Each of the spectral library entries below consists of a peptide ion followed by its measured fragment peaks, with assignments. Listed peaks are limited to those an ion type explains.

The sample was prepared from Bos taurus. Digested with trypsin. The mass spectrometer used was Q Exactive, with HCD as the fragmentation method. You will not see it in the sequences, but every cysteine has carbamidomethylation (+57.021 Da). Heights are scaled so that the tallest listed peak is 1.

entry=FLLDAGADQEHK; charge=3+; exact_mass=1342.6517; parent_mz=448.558
peak_mz|Int.|annotation
147.113|0.68|y1+
207.112|0.45|y3++
233.164|1.00|a2+
261.158|0.38|b2+
392.683|0.29|y7++
428.201|0.27|y8++
485.716|0.26|y9++
542.262|0.33|y10++
656.296|0.25|y5+
784.353|0.62|y7+
855.403|0.43|y8+
970.428|0.42|y9+
Est. probability: 99%